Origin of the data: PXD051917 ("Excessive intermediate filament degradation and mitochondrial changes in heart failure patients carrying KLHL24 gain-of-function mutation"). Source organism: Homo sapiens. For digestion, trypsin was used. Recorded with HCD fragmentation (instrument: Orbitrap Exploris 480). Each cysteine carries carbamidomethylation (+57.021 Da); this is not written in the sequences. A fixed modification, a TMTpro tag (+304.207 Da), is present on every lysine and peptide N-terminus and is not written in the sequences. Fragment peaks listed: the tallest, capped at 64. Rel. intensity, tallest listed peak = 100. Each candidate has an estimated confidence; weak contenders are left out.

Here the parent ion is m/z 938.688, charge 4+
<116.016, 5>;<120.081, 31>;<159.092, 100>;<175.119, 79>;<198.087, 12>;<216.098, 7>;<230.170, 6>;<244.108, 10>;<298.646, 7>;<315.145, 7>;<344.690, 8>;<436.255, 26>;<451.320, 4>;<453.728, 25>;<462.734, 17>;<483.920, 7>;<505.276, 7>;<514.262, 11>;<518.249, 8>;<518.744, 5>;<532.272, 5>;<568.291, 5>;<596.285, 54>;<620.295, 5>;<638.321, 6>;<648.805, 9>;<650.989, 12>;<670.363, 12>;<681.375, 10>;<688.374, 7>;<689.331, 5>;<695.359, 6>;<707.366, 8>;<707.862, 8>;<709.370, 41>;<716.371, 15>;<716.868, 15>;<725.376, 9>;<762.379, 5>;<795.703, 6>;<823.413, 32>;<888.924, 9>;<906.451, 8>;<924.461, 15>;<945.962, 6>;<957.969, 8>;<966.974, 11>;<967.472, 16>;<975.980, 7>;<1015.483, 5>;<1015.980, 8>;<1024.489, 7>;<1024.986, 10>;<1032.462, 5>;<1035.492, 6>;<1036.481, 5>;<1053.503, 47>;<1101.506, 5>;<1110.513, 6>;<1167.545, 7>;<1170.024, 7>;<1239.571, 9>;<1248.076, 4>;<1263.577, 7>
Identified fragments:
- y1 +R, 175.119
- y4 +EID, 532.272
- y5 +R, 688.374
- y5++, 344.690
- y11++, 725.376
- y11+++, 483.920
- y16++, 975.980
- y16+++, 650.989
- y17+++ +D, 689.331
- y20+++ +FGD, 795.703
- b1 +M, 436.255
- b2 +C, 596.285
- b3 +I, 709.370
- b4 +N, 823.413
- b5 +T, 924.461
- b6 +E, 1053.503
- b7 +W, 1239.571
- y4-H2O, 514.262
- y5-H2O, 670.363
- y11-H2O++, 716.371
- y11-NH3++, 716.868
- y16-H2O++, 966.974
- y16-NH3++, 967.472
- y17-H2O++, 1024.489
- y17-NH3++, 1024.986
- y19-H2O++, 1110.513
- y22-H2O++, 1248.076
- b5-H2O, 906.451
- b6-H2O, 1035.492
- b6-NH3, 1036.481
- a2, 568.291
- a3, 681.375
- internal NT-H2O, 198.087
- internal NT, 216.098
- internal WG, 244.108
- internal WGA, 315.145
- Imm-F, 120.081
- Imm-W, 159.092
Call: MCINTEWGAFGDDGSLEDIRTEFDREIDR
Reliability: 0.99
Alternatives: none found
Modifications: only the fixed ones
Explained intensity: 78%
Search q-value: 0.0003
From protein: Hexokinase-1 (HK1, P19367)
Residues: 255-283
Protein's organism: Homo sapiens
Order not shown by the fragments: G8-A9, F10-D12, G14-D18, I19-D24, E26-D28